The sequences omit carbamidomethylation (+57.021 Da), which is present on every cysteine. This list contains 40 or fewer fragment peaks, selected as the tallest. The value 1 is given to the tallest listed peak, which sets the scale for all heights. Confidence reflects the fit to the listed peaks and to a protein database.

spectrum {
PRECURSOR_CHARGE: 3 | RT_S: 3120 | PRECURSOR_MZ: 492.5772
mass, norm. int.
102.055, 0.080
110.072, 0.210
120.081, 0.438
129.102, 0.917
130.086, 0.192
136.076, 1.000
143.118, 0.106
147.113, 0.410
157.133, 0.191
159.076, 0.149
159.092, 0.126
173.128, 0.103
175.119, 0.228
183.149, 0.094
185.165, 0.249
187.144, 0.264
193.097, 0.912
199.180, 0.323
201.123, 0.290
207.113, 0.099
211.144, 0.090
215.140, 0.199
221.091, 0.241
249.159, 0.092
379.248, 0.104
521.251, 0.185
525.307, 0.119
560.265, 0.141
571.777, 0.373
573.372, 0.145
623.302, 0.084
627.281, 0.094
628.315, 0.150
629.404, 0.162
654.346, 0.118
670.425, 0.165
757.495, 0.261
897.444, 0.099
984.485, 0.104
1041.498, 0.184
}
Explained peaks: y1 (147.113), y4 (525.307), y5 (654.346), y7 (897.444), y8 (984.485), y9 (1041.498), y9^2+ (521.251), y10^2+ (571.777), y11^2+ (628.315), b2 (221.091), y1-18 (129.102), y1-17 (130.086), a2 (193.097), int(TG) (159.076), int(IT-28) (187.144), int(IT) (215.140), Imm-E (102.055), Imm-Y (136.076), Imm-W (159.092)
Proposed peptide: GYITGSGWESYKK
Match probability: 0.99
Precursor mass error: +0.4 ppm
Share of listed intensity explained: 61%
Bond coverage: 8 of 12
Measured neutral mass: 1474.710 Da

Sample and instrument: Digestion was done with trypsin.